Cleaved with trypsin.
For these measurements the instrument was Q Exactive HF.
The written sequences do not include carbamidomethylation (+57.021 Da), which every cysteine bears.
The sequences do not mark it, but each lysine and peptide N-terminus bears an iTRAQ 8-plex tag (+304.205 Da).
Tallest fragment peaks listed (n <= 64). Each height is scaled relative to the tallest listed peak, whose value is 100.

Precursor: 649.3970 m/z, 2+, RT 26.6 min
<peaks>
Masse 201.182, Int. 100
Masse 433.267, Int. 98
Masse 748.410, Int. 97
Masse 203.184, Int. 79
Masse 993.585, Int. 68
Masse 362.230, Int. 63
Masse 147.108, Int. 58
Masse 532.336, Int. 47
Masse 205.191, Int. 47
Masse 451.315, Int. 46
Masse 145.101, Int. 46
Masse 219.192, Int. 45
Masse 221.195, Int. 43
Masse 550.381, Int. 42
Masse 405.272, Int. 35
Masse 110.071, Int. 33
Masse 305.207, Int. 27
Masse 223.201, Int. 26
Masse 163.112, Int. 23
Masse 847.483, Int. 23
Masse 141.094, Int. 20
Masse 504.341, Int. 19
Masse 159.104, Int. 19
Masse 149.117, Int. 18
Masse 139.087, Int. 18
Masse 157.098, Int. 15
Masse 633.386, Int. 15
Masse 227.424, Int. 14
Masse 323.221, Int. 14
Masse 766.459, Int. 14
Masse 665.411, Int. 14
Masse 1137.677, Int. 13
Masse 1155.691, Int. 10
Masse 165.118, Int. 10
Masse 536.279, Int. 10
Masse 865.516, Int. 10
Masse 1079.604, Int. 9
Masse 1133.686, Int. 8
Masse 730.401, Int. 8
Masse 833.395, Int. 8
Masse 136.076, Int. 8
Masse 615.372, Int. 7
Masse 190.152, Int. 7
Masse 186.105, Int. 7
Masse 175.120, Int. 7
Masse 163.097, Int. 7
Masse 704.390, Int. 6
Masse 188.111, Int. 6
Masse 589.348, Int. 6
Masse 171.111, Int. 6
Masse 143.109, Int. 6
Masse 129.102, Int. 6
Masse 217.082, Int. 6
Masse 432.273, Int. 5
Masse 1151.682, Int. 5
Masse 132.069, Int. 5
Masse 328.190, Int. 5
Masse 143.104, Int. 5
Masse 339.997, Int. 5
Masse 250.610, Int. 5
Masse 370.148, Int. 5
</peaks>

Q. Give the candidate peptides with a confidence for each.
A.
1. GAVTDVK - 0.99

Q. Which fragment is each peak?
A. y1 (451.315), y2 (550.381), y3 (665.411), y4 (766.459), y5 (865.516), b1 (362.230), b2 (433.267), b3 (532.336), b4 (633.386), b5 (748.410), b6 (847.483), b4-H2O (615.372), b5-H2O (730.401), a2 (405.272), a3 (504.341)